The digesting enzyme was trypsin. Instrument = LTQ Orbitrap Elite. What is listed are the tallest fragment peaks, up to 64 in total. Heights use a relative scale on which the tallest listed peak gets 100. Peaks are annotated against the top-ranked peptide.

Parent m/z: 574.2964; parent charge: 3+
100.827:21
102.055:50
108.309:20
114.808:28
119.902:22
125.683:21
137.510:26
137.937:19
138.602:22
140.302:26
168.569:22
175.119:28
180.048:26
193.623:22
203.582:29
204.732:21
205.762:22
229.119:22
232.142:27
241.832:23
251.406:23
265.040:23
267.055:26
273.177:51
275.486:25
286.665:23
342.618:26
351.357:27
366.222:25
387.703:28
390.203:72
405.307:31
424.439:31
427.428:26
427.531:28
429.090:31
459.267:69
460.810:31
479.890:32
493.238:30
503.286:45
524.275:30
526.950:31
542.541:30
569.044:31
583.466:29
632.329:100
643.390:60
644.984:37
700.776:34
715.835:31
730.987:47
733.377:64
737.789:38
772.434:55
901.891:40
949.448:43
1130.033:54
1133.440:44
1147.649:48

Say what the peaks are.
175.119 -> y1 +R; 232.142 -> y2 +G; 459.267 -> y4 +NI; 643.390 -> y6 +AI; 772.434 -> y7 +E; 390.203 -> b1 +[+229.1629]-C[+57.0215]; 503.286 -> b2 +I; 632.329 -> b3 +E; 733.377 -> b4 +T; 949.448 -> b6 +SE; 102.055 -> immonium E

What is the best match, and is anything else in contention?
[+229.1629]-C[+57.0215]IETSEEAINIGR
Reliability: near certain, 99%

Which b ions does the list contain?
b1, b2, b3, b4 and b6.

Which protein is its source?
Stress-induced-phosphoprotein 1 (MGAL_10B006565, A0A8B6HJH3), residues 295 to 307.

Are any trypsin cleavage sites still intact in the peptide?
No missed cleavages.

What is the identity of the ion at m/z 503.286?
Assignment for m/z 503.286: b2, i.e. the first 2 residues (CI), charge 1+.